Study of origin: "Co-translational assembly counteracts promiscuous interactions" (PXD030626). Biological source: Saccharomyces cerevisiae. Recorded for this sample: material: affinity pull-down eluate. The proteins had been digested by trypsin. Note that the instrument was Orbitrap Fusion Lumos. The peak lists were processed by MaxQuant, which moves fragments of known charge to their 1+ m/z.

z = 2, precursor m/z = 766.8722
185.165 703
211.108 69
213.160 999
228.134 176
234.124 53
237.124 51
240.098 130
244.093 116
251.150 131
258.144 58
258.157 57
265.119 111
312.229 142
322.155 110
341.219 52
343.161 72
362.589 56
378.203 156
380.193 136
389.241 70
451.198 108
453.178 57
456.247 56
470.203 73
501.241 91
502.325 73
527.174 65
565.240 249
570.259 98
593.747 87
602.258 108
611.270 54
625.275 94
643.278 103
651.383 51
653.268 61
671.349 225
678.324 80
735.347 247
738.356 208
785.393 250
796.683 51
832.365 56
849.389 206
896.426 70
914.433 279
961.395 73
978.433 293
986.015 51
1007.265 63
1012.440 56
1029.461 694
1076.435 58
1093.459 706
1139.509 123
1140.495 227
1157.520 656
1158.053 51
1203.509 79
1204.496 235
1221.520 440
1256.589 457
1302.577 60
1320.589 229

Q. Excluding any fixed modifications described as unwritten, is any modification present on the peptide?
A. Yes, specifically oxidation on M12.

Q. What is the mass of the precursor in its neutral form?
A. Evaluating 2 × (m/z − 1.00728) gives 1531.730 Da.

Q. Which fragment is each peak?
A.
* 322.16 = y2+ +M[Oxidation]R
* 451.20 = y3+ +E
* 565.24 = y4+ +N
* 678.32 = y5+ +L
* 735.35 = y6+ +G
* 849.39 = y7+ +N
* 978.43 = y8+ +E
* 1093.46 = y9+ +D
* 1221.52 = y10+ +Q
* 1320.59 = y11+ +V
* 213.16 = b2+ +VL
* 312.23 = b3+ +V
* 258.16 = y2-CH4SO+
* 501.24 = y4-CH4SO+
* 671.35 = y6-CH4SO+
* 785.39 = y7-CH4SO+
* 832.37 = y7-NH3+
* 914.43 = y8-CH4SO+
* 1029.46 = y9-CH4SO+
* 1076.44 = y9-NH3+
* 1157.52 = y10-CH4SO+
* 1203.51 = y10-H2O+
* 1204.50 = y10-NH3+
* 602.26 = y10-H2O++
* 1256.59 = y11-CH4SO+
* 1302.58 = y11-H2O+
* 185.17 = a2+
* 228.13 = int. VQ
* 244.09 = int. QD
* 341.22 = int. LVQ
* 343.16 = int. VQD
* 456.25 = int. LVQD

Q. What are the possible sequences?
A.
#1 VLVQDENGLNEM[Oxidation]R [99%]